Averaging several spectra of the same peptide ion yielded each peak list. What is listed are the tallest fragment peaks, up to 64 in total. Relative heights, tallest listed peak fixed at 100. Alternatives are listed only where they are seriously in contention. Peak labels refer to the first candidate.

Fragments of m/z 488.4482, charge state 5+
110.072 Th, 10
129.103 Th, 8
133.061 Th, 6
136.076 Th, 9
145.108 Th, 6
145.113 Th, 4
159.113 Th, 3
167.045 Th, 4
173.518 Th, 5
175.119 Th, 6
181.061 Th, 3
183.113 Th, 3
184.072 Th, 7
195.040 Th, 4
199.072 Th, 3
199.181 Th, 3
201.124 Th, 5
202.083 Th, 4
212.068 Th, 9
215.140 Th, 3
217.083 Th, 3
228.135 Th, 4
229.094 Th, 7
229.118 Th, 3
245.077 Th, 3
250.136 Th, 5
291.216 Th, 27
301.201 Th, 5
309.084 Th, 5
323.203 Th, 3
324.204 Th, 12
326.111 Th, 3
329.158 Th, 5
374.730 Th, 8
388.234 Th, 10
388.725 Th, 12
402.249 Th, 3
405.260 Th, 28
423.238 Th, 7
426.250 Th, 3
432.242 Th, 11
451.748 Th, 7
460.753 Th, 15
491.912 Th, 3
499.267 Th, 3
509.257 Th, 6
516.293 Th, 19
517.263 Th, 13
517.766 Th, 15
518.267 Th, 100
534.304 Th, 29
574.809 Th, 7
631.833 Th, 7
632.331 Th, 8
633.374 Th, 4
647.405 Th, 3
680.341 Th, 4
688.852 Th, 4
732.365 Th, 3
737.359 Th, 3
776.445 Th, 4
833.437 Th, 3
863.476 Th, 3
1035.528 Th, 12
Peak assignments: whole tag at 145.108 | int(NS-H2O) at 184.072 | int(ES-H2O) at 199.072 | int(DL-CO) at 201.124 | int(NS) at 202.083 | int(ES) at 217.083 | int(LN) at 228.135 | int(NN) at 229.094 | int(DL) at 229.118 | y1 at 291.216 | b3 2+ at 324.204 | y2-NH3 at 388.234 | b4 2+ at 388.725 | y2 at 405.260 | b5-H2O 2+ at 423.238 | b5 2+ at 432.242 | b6-H2O 2+ at 451.748 | b6 2+ at 460.753 | b7-H2O 2+ at 509.257 | y3-H2O at 516.293 | b7 2+ at 518.267 | y3 at 534.304 | b8 2+ at 574.809 | b9 2+ at 631.833 | b9 2+ 13C at 632.331 | y4 at 633.374 | b3 at 647.405 | b10-NH3 2+ at 680.341 | b10 2+ at 688.852 | b11-NH3 2+ at 737.359 | b4 at 776.445 | b5 at 863.476 | b7 at 1035.528
Possible sequences:
  [iTRAQ4plex]-K[iTRAQ4plex]TEESGDLNNNNNSVENK[iTRAQ4plex] (99%)
PTMs: an iTRAQ 4-plex tag on the N-terminus, an iTRAQ 4-plex tag on K1 and an iTRAQ 4-plex tag on K18
Elemental formula: C90[13C]9H164N29[15N]3O39
Calculated monoisotopic mass: 2437.2046 Da
Intensity explained: 70%
Order not shown by the fragments: K1-E3, N11-S14

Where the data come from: Taxon: Plasmodium falciparum. Fragmentation method: HCD.